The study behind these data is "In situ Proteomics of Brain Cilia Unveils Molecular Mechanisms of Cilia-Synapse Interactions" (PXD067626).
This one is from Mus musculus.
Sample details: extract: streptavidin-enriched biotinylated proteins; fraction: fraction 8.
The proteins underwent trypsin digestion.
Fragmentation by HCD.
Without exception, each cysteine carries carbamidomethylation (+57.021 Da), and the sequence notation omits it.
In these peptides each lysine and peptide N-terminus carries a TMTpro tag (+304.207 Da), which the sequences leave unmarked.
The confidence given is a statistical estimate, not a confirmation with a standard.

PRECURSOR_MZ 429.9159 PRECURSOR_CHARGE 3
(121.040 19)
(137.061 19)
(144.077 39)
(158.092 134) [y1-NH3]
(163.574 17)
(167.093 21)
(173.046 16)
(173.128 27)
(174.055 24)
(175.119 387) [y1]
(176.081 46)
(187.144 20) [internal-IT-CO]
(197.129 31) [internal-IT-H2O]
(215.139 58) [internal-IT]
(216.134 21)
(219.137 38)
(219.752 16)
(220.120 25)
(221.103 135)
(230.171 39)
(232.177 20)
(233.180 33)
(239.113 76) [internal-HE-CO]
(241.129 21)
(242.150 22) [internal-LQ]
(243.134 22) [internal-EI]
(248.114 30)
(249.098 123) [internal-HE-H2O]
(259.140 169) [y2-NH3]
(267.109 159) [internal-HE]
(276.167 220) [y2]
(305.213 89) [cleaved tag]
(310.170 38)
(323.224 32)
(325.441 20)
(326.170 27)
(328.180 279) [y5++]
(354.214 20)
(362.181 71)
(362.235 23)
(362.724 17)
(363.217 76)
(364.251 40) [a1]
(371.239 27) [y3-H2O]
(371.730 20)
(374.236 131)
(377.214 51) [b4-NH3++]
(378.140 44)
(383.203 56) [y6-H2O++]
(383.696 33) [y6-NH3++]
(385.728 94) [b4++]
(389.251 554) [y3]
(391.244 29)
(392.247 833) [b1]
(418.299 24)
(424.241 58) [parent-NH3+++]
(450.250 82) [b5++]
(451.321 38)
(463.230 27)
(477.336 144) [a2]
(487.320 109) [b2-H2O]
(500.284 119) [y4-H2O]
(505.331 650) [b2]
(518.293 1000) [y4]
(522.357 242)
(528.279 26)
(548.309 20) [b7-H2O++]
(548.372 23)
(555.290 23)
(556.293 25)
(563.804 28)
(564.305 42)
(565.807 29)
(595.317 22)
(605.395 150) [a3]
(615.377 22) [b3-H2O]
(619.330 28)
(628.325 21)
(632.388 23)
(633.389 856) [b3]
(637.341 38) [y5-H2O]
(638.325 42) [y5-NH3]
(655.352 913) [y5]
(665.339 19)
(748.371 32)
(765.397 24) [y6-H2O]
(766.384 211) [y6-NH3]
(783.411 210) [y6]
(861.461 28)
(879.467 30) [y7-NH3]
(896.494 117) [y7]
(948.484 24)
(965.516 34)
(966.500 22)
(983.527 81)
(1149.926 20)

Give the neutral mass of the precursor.
The neutral mass is 1286.726 Da, from (m/z − 1.00728) × 3.

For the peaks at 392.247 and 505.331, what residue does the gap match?
That is a gap of 113.084, so it matches leucine or isoleucine (L/I) (residue mass 113.084).

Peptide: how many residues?
The peptide has 8 residues.

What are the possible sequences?
SLQHEITR [0.99]

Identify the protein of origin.
Unconventional myosin-Va (Myo5a, Q99104), residues 1373 to 1380.

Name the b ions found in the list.
b1, b2, b3, b4 and b5.

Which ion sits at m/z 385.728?
The identity of the m/z 385.728 peak is b4++: the first 4 residues (SLQH), charge 2+.